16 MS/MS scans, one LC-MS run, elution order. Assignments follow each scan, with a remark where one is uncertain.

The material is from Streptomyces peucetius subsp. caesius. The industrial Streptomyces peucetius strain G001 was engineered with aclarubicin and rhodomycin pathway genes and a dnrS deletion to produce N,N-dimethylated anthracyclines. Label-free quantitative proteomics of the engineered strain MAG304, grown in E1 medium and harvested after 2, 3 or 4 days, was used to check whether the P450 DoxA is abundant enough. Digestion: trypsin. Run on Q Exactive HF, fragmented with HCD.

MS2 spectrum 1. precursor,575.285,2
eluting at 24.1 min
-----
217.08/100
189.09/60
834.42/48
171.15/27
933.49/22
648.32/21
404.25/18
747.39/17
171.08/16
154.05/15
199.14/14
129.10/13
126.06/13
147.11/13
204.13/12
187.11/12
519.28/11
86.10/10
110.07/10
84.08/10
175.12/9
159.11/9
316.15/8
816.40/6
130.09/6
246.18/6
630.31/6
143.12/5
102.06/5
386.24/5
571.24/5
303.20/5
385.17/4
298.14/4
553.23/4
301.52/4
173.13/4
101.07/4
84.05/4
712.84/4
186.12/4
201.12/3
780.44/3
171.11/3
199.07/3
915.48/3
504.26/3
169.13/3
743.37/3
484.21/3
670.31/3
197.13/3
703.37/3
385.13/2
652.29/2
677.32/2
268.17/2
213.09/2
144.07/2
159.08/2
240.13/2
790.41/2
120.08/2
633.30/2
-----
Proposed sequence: SEVSVEDGTVK (very strong)
Elemental formula: C47H80N12O21
Backbone bonds with an ion: 8 of 10
What each peak is:
- b2, 217.08
- a2, 189.09
- y8, 834.42
- y9, 933.49
- y6, 648.32
- y4, 404.25
- y7, 747.39
- y1-H2O, 129.10
- y1, 147.11
- int(VS), 187.11
- y5, 519.28
- K-NH3 immonium, 84.08
- int(VS-CO), 159.11
- b3, 316.15
- y8-H2O, 816.40
- y1-NH3, 130.09
- y2, 246.18
- y6-H2O, 630.31
- E immonium, 102.06
- y4-H2O, 386.24
- b4-H2O, 385.17
- b3-H2O, 298.14
- int(TV-CO), 173.13
- E-H2O immonium, 84.05
- int(TV), 201.12
- b2-H2O, 199.07
- y9-H2O, 915.48
- int(GT), 159.08

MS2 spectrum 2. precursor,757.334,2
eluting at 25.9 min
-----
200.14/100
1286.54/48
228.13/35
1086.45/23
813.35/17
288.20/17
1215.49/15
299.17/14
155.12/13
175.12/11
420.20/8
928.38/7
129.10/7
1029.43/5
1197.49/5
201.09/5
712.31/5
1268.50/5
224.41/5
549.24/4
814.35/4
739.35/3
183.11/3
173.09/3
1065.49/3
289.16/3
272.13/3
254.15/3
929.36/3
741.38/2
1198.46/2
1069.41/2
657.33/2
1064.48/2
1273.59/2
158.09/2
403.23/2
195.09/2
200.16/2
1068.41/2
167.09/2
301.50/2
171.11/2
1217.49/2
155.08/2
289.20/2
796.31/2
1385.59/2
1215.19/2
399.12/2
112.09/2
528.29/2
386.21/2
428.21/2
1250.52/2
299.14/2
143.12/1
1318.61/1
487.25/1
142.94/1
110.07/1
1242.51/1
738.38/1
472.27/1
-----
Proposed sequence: (+57.02)-AVAEGTDTYEMNR (strong)
Elemental formula: C61H96N18O25S
Backbone bonds with an ion: 12 of 12
What each peak is:
- a2, 200.14
- y11, 1286.54
- b2, 228.13
- y9, 1086.45
- y6, 813.35
- y10, 1215.49
- b3, 299.17
- y1, 175.12
- y3, 420.20
- y7, 928.38
- y8, 1029.43
- y10-H2O, 1197.49
- int(AE), 201.09
- y5, 712.31
- y11-H2O, 1268.50
- y4, 549.24
- int(AE-CO), 173.09
- y2, 289.16
- y2-NH3, 272.13
- y10-NH3, 1198.46
- y9-NH3, 1069.41
- y1-NH3, 158.09
- int(VA), 171.11
- y12, 1385.59
- R-NH3 immonium, 112.09
- b4, 428.21
- int(VA-CO), 143.12

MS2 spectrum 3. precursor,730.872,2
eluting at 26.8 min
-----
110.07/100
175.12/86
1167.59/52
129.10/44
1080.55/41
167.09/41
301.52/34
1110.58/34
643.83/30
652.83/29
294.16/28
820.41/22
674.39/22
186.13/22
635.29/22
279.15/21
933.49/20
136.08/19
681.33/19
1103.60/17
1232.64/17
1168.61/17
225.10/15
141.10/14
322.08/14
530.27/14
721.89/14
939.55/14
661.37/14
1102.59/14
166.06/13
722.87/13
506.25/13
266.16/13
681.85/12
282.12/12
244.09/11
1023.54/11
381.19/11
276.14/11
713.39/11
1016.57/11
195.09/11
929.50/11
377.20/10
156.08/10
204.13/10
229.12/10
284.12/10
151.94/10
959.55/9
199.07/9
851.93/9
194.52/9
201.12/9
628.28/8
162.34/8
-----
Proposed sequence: VGHSFIK(+57.02)EEMAR (moderate)
What each peak is:
- H immonium, 110.07
- y1, 175.12
- y9, 1167.59
- a2, 129.10
- y8, 1080.55
- int(GH-CO), 167.09
- y10-H2O^2, 643.83
- y10^2, 652.83
- b3, 294.16
- y6, 820.41
- y5, 635.29
- y7, 933.49
- y11^2, 681.33
- int(HS), 225.10
- y4, 506.25
- a3, 266.16
- int(GHS), 282.12
- b4, 381.19
- b3-H2O, 276.14
- int(GH), 195.09
- y3, 377.20

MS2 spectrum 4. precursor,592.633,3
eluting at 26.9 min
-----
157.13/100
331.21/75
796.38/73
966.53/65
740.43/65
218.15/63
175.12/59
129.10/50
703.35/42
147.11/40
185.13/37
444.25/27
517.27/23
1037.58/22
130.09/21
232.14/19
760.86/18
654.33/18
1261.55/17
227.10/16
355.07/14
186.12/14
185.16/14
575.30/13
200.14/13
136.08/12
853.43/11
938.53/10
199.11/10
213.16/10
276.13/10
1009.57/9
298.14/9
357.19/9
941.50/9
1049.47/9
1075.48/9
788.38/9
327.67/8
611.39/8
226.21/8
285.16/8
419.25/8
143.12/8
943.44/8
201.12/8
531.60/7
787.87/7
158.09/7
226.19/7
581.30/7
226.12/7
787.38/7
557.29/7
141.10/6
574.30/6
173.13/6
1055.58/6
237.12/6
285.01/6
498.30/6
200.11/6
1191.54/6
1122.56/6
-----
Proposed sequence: ALADSLRHEEHAN(+0.98)GVR (very strong)
Elemental formula: C73H118N26O26
Backbone bonds with an ion: 8 of 15
What each peak is:
- a2, 157.13
- y3, 331.21
- y14^2, 796.38
- y1, 175.12
- y12^2, 703.35
- b2, 185.13
- y5, 517.27
- y13^2, 760.86
- y6, 654.33
- y9, 1049.47
- y14-NH3^2 13C, 788.38
- y6^2, 327.67
- int(SL), 201.12
- y14-NH3^2, 787.87
- y1-NH3, 158.09
- y14-H2O^2, 787.38
- int(SL-CO), 173.13
- b10, 1122.56

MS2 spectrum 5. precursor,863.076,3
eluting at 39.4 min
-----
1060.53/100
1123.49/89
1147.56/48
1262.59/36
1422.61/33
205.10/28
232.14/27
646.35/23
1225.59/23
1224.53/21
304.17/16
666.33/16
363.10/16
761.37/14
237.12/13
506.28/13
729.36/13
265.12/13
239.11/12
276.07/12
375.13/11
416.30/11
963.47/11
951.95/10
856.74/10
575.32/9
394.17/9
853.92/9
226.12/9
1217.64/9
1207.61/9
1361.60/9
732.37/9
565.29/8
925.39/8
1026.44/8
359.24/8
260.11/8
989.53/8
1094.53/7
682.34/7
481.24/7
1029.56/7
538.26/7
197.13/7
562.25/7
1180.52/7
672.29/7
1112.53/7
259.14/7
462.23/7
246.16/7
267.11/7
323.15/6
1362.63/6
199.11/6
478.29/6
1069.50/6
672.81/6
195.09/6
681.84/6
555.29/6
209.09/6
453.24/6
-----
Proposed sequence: LTEHGQPTFTLHTPTGC(+57.02)SDVTMR at M+1 (strong)
Elemental formula: C109H172N32O37S2
Backbone bonds with an ion: 10 of 22
What each peak is:
- y10, 1123.49
- y11, 1224.53
- b6, 666.33
- int(C(+57.02)SD), 363.10
- y4, 506.28
- y17-H2O^2, 951.95
- precursor-H2O^3, 856.74
- b11-H2O, 1207.61
- y12, 1361.60
- b13^2, 732.37
- y8, 925.39
- y9, 1026.44
- b10-H2O, 1094.53
- b12^2 13C, 682.34
- b4, 481.24
- b5, 538.26
- b2-H2O, 197.13
- y10^2, 562.25
- y12-H2O^2, 672.29
- b10, 1112.53
- int(HGQ), 323.15
- b12^2, 681.84
- a4, 453.24

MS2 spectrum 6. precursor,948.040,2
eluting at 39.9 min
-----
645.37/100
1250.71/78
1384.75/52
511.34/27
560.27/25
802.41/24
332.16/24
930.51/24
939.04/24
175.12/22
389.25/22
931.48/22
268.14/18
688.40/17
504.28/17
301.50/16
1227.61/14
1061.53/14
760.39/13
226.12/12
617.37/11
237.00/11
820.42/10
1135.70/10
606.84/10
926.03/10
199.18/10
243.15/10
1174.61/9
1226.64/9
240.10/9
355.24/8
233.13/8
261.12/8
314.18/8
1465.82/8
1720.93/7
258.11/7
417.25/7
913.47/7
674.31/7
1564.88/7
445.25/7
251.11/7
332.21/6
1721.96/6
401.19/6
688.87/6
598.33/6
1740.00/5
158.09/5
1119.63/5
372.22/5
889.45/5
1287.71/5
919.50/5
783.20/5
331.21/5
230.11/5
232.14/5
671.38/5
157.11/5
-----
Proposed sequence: unknown

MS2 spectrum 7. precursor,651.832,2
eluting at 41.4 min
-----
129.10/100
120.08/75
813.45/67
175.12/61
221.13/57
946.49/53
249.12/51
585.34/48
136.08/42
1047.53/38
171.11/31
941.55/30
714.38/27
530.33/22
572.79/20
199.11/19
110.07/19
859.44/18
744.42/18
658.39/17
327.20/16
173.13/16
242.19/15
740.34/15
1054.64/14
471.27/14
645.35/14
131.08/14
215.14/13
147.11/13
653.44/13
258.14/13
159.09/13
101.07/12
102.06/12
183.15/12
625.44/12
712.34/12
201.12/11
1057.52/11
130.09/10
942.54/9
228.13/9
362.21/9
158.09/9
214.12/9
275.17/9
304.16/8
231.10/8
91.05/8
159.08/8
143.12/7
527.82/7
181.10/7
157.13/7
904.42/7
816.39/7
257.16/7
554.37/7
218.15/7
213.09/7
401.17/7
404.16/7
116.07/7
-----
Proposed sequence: SAPTSDVDELIR (very strong)
Elemental formula: C54H91N15O22
Backbone bonds with an ion: 8 of 11
What each peak is:
- y1, 175.12
- y8, 946.49
- y9, 1047.53
- y4, 530.33
- y10^2, 572.79
- y7, 859.44
- y6, 744.42
- y5, 645.35
- a2, 131.08
- E immonium, 102.06
- a3, 228.13
- y1-NH3, 158.09
- b2, 159.08
- int(PTSD), 401.17

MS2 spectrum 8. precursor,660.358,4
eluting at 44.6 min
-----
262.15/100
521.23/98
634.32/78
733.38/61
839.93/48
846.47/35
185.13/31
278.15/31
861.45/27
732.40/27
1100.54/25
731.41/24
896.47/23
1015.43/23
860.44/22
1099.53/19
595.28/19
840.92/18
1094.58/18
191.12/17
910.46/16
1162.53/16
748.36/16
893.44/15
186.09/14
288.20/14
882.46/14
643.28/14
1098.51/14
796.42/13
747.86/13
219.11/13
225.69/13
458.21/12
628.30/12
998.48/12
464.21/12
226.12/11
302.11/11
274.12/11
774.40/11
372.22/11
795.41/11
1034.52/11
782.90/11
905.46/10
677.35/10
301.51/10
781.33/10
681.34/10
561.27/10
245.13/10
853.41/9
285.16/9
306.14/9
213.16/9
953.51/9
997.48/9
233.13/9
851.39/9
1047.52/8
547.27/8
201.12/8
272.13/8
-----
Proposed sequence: AIGDDRPQKLPTSGQNLLVLGSDSR at M+1 (very strong)
Elemental formula: C111H189N35O39
Backbone bonds with an ion: 11 of 24
What each peak is:
- y2, 262.15
- y5, 521.23
- y6, 634.32
- y7, 733.38
- b16^2, 839.93
- y8, 846.47
- b2, 185.13
- b17^2, 896.47
- int(GQ), 186.09
- b6, 628.30
- y4, 464.21
- int(PQ), 226.12
- b15^2, 782.90
- y2-NH3, 245.13
- b8, 853.41
- b6-NH3^2, 306.14
- int(LV), 213.16

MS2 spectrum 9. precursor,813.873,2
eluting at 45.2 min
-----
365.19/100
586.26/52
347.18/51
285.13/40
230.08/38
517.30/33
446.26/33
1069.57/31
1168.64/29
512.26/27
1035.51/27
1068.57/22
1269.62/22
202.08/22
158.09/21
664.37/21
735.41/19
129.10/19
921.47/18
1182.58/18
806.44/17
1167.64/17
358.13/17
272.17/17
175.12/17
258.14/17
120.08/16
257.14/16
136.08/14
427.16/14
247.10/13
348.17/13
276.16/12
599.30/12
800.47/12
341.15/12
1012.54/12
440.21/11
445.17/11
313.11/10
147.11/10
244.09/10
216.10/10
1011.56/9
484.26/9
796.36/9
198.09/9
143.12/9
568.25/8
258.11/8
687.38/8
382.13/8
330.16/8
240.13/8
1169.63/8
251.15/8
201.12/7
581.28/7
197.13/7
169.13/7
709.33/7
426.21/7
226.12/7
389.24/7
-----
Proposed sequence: (+57.02)-GDQSFNDAAFAGLEK (moderate)
What each peak is:
- b2, 230.08
- y5, 517.30
- y4, 446.26
- y10, 1035.51
- y12, 1269.62
- a2, 202.08
- y6, 664.37
- y7, 735.41
- y1-H2O, 129.10
- y9, 921.47
- y11, 1182.58
- y8, 806.44
- b3, 358.13
- y2-H2O, 258.14
- F immonium, 120.08
- b4-H2O, 427.16
- y2, 276.16
- b4, 445.17
- y1, 147.11
- int(DAA), 258.11
- y3, 389.24

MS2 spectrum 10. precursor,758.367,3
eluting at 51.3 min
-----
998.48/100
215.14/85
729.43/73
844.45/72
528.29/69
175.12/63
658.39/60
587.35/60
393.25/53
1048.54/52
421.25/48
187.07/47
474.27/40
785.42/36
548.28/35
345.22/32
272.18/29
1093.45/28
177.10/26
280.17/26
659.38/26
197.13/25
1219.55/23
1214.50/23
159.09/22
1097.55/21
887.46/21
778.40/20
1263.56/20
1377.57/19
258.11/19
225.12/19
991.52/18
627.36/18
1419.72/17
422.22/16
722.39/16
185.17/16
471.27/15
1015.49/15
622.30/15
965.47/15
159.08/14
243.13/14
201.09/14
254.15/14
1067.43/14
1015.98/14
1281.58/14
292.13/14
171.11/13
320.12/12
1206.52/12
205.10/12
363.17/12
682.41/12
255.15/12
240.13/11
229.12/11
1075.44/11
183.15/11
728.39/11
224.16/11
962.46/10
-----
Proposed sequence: ELGEASEHGGSGLGFDAALEAVR at M+1 (very strong)
Elemental formula: C96H150N28O36
Backbone bonds with an ion: 11 of 22
What each peak is:
- a2, 215.14
- y7, 729.43
- y8, 844.45
- y1, 175.12
- y6, 658.39
- y5, 587.35
- y10, 1048.54
- int(GE), 187.07
- y4, 474.27
- y3, 345.22
- b12-H2O, 1093.45
- int(GF-CO), 177.10
- b14-H2O, 1263.56
- int(GEA), 258.11
- b2-H2O, 225.12
- y9, 991.52
- y15, 1419.72
- y21^2, 1015.49
- int(AS), 159.08
- b2, 243.13
- int(EA), 201.09
- b14, 1281.58
- int(LG), 171.11
- int(GFD), 320.12
- int(GF), 205.10

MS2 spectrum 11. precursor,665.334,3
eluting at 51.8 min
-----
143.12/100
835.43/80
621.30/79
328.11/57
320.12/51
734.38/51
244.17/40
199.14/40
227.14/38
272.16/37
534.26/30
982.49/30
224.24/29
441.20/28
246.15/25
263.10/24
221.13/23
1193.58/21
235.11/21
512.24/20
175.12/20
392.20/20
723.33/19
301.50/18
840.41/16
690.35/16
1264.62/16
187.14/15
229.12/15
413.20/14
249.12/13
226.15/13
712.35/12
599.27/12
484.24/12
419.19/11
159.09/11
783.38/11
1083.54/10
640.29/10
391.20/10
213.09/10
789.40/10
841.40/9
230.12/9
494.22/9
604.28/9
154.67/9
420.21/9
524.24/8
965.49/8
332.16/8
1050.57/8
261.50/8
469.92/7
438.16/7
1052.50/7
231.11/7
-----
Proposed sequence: (+57.02)-ITPDDLAGATFTISNTGSR (moderate)
What each peak is:
- a1, 143.12
- y8, 835.43
- y6, 621.30
- int(PDD), 328.11
- y7, 734.38
- a2, 244.17
- b2, 272.16
- y5, 534.26
- y9, 982.49
- int(PDDL), 441.20
- int(TF-CO), 221.13
- y12-H2O, 1193.58
- int(PDDLA), 512.24
- y1, 175.12
- b8, 840.41
- y13-H2O, 1264.62
- int(DL), 229.12
- int(TF), 249.12
- b6, 712.35
- b5, 599.27
- b4, 484.24
- b7, 783.38
- y10, 1083.54
- int(PD), 213.09
- int(TF-H2O), 231.11

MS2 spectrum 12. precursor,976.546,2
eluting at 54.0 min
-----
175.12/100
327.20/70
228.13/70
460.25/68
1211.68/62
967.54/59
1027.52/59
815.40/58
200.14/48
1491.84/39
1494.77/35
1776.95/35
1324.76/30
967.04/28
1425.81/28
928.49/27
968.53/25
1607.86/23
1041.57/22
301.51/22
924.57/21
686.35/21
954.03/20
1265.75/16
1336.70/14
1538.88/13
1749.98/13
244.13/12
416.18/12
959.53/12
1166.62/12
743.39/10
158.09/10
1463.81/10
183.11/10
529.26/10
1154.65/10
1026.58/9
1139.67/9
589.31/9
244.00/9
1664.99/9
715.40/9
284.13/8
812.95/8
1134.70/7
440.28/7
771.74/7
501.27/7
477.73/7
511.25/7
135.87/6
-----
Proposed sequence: NLVIGTGLRPLMPEGVER at M+1 (strong)
Elemental formula: C85H147N25O25S
Backbone bonds with an ion: 8 of 17
What each peak is:
- y1, 175.12
- b3, 327.20
- b2, 228.13
- y4, 460.25
- precursor-NH3^2, 967.54
- y9, 1027.52
- a2, 200.14
- b14, 1491.84
- y14-NH3, 1494.77
- b17, 1776.95
- precursor-H2O^2, 967.04
- y15-NH3, 1607.86
- b9, 924.57
- y6, 686.35
- b12, 1265.75
- y12-NH3, 1336.70
- y1-NH3, 158.09
- y15^2, 812.95
- b11, 1134.70
- b4, 440.28

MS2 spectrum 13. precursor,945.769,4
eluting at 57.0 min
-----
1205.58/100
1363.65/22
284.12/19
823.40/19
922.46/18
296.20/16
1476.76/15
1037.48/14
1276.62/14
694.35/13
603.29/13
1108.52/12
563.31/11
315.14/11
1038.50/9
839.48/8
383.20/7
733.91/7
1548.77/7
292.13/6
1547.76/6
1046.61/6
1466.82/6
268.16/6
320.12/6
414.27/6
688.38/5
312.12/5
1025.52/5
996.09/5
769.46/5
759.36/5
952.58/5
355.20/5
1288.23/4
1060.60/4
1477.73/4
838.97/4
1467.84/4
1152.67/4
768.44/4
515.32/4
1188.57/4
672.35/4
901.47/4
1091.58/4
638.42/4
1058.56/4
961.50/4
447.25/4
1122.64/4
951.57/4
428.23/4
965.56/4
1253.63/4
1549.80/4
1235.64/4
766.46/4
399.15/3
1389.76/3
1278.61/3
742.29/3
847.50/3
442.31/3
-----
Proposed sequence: ITVKPVADKVTEGQPLKWQIALSAPADVEMSSTLR at M+1 (moderate); else ITVKPVADKVTEGQPLKWQ(+0.98)IALSAPADVEMSSTLR (very weak)
What each peak is, assuming the first:
- y11, 1205.58
- y13, 1363.65
- int(PAD), 284.12
- y7, 823.40
- y8, 922.46
- b3-H2O, 296.20
- y12, 1276.62
- y6, 694.35
- y11^2, 603.29
- y10, 1108.52
- y5, 563.31
- int(WQ), 315.14
- b16^2 13C, 839.48
- b14^2, 733.91
- y15, 1547.76
- b14, 1466.82
- int(PVA), 268.16
- b9, 952.58
- b16^2, 838.97
- b21^3, 768.44
- b6, 638.42
- int(WQI), 428.23
- int(PLKWQI), 766.46
- b4, 442.31

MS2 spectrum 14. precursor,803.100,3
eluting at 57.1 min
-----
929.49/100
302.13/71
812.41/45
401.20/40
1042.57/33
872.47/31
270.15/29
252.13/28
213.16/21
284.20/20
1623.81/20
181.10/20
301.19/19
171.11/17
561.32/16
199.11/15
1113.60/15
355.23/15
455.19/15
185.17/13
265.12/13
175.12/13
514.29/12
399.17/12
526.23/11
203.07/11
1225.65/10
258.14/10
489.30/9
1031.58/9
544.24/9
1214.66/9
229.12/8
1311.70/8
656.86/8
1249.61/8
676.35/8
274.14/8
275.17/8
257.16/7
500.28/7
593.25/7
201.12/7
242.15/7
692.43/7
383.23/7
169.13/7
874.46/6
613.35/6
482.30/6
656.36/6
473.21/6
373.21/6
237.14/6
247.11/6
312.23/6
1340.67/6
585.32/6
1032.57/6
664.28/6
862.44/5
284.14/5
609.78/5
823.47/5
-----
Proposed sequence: SDVVIVAVPWDGHAQTLETLQK at M+1 (very strong)
Elemental formula: C108H172N28O34
Backbone bonds with an ion: 11 of 21
What each peak is:
- b3, 302.13
- y14^2, 812.41
- b4, 401.20
- int(IVA), 284.20
- y14, 1623.81
- b5, 514.29
- int(PWD), 399.17
- b2, 203.07
- y11, 1225.65
- y2-NH3, 258.14
- y4, 489.30
- y9, 1031.58
- a3, 274.14
- y2, 275.17
- y2-H2O, 257.16
- int(PWDGH), 593.25
- b6, 613.35
- a4, 373.21
- int(VVI), 312.23
- y12, 1340.67
- int(PWDGHA), 664.28

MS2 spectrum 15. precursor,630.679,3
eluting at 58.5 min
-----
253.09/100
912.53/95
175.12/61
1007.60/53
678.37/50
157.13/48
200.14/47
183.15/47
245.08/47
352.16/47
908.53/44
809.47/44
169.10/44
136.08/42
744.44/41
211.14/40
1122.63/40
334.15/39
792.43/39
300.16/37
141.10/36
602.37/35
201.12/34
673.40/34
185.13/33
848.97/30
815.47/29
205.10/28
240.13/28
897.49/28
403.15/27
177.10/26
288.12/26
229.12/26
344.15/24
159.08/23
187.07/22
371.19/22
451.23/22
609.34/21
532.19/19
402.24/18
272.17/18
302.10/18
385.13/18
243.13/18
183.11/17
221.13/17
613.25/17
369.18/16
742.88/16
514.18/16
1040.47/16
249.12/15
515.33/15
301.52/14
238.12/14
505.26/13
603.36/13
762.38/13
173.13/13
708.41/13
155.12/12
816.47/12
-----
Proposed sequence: ALDAVTFTSAPAAASLLNR at M+1 (very strong)
Elemental formula: C83H137N23O27
Backbone bonds with an ion: 11 of 18
What each peak is:
- y9, 912.53
- y1, 175.12
- a2, 157.13
- y7, 744.44
- b3, 300.16
- y5, 602.37
- y6, 673.40
- b2, 185.13
- y8, 815.47
- int(APA), 240.13
- b4, 371.19
- y3, 402.24
- y4, 515.33

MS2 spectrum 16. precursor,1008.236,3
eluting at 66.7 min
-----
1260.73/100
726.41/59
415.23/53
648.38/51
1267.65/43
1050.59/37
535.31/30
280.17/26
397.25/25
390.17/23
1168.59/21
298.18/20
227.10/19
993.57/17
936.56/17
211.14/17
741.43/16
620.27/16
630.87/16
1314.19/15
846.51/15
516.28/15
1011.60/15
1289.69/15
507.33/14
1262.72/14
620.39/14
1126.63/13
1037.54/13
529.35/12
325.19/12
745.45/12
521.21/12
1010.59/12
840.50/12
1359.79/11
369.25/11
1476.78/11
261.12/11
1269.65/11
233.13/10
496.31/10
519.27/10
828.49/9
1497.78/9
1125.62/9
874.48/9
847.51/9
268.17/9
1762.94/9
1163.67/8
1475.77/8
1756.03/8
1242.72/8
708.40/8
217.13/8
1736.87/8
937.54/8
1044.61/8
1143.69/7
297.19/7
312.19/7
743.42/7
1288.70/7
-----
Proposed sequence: AHVAGLLPEYMVPALVVPLGGPLPLTPNGK at M+2 (strong)
Elemental formula: C142H230N34O36S
Backbone bonds with an ion: 9 of 29
What each peak is:
- y13, 1260.73
- y7, 726.41
- y4, 415.23
- y11, 1050.59
- int(PEY), 390.17
- y10, 993.57
- y9, 936.56
- int(PEYMV), 620.27
- y13^2, 630.87
- y5, 516.28
- int(PLGG), 325.19
- int(PEYM), 521.21
- y14, 1359.79
- int(VPA), 268.17
- y12, 1163.67
- y13-H2O, 1242.72
- y7-H2O, 708.40
- int(PLT), 312.19